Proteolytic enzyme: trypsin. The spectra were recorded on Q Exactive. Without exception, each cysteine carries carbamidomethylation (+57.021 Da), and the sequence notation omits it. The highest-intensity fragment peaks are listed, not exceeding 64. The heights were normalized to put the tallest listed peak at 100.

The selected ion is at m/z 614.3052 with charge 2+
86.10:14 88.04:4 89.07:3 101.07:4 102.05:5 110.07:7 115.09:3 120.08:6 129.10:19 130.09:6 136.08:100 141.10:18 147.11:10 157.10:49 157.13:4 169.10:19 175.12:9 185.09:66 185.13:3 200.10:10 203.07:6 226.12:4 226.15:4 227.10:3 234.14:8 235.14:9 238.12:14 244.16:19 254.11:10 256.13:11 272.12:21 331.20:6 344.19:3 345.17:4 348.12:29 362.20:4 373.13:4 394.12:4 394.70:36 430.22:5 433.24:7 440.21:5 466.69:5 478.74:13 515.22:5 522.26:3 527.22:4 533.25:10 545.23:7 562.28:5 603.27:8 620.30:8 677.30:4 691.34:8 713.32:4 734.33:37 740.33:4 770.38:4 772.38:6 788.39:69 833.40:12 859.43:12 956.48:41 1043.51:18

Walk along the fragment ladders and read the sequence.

Precursor neutral mass is 1226.596 Da (m/z 614.3052, charge state 2+).

y ions: C-terminus first, starting mass water plus a proton (19.018):
y1 147.11: +128.09 = K
y2 244.16: +97.05 = P
y3 331.20: +87.04 = S
y ion 620.30: +289.10 = a gap (residues unknown)
y ion 691.34: +71.04 = A
y ion 788.39: +97.05 = P
y ion 859.43: +71.04 = A
y ion 956.48: +97.05 = P
y ion 1043.51: +87.03 = S
Interval from the last y ion to the full peptide (MH+): 184.09 = maybe P + S; order not shown

b ladder (N-terminus first), start = proton (1.007):
b2 185.09: +184.08 = maybe P + S; order not shown
b3 272.12: +87.03 = S
b5 440.21: +168.09 = maybe A + P; order not shown

Reading, N- to C-terminus: [gap 184.08]SPAPA[gap 289.10]SPK (unresolved stretches are given as masses).

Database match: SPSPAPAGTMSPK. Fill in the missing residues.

Gap 184.08 -> SP (184.085)
Gap 289.10 -> GTM (289.110)
Calculated mass 1226.597 Da; observed 1226.596 Da.

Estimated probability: 99%
Peak assignments:
m/z 147.11: y1
m/z 244.16: y2
m/z 331.20: y3
m/z 620.30: y6
m/z 691.34: y7
m/z 788.39: y8
m/z 394.70: y8^2+
m/z 859.43: y9
m/z 430.22: y9^2+
m/z 956.48: y10
m/z 478.74: y10^2+
m/z 1043.51: y11
m/z 522.26: y11^2+
m/z 185.09: b2
m/z 272.12: b3
m/z 440.21: b5
m/z 129.10: y1-18
m/z 130.09: y1-17
m/z 226.15: y2-18
m/z 770.38: y8-18
m/z 254.11: b3-18
m/z 157.10: a2
m/z 141.10: int(PA-28)
m/z 169.10: int(PA)
m/z 226.12: int(PAG)
m/z 238.12: int(SPA-18)
m/z 256.13: int(SPA)
m/z 545.23: int(PAGTMS)